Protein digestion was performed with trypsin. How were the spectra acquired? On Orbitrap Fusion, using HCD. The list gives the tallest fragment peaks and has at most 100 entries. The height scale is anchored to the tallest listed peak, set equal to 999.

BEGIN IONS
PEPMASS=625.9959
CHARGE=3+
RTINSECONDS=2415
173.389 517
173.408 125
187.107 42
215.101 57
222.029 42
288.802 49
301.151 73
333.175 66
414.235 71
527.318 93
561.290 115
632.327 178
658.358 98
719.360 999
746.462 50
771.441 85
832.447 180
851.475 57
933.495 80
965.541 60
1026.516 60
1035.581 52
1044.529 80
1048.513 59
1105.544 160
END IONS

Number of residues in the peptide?
Residue count: 18.

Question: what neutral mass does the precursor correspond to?
1874.966 Da, calculated as (m/z − 1.00728) × 3.

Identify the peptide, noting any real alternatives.
ATQLLMLGDTISAEVADK
Assignment confidence: confident
Close rivals: none found

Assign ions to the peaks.
301.151 b(3)
333.175 y(3)
414.235 b(4)
527.318 b(5)
561.290 y(5)
632.327 y(6)
658.358 b(6)
719.360 y(7)
771.441 b(7)
832.447 y(8)
933.495 y(9)
1026.516 b(10)-H2O
1044.529 b(10)
1048.513 y(10)
1105.544 y(11)

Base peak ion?
The signal at m/z 719.360 is annotated y(7): the last 7 residues (SAEVADK), charge 1+.